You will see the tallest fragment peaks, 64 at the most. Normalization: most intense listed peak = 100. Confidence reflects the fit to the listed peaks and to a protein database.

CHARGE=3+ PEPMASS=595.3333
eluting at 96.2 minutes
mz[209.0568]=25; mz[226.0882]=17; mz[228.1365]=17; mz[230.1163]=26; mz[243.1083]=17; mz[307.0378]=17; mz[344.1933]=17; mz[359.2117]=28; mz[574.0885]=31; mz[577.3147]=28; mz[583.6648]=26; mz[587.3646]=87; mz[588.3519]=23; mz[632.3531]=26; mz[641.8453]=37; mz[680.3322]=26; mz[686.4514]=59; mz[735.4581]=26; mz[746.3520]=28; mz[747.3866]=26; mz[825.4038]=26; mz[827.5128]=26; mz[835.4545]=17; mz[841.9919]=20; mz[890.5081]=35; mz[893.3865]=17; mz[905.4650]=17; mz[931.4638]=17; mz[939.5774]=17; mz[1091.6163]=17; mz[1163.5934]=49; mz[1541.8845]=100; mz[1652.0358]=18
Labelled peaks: 587.36 [y5], 686.45 [y6], 890.51 [y8], 1541.88 [y14], 835.45 [y15²⁺], 243.11 [b2]
Peptide call: NQSRPPTLGM(+15.99)VVEVLK, 0.90
Modifications: oxidation on M10
Chemical formula: C77H134N22O24S
Calculated mass: 1782.9662 Da
Error: +6.6 ppm
Intensity explained: 33%
Bond coverage: 5 of 15
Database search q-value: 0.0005
Source protein: Protein B4-like (h1-8.L, A0A1L8GPI9)
Precursor neutral mass: 1782.978 Da
Order not fixed by the main ion series: S3-L8, G9-M10, V12-K16

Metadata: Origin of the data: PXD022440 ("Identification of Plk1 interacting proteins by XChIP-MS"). The sample material stems from Xenopus laevis. Formaldehyde cross-linked nuclei, sonication, immunoprecipitation with anti-Plk1 or pre-immune serum on protein A Sepharose, short SDS-PAGE, in-gel trypsin digestion; nanoRSLC C18 75 cm, 180 min gradient, TripleTOF 4600, DDA top 20 CID. The sample: material: chromatin immunoprecipitate from sperm nuclei replicated in egg extract; extract: formaldehyde cross-linked chromatin immunoprecipitation, in-gel tryptic digest. Digest: trypsin. Instrument = TripleTOF 4600.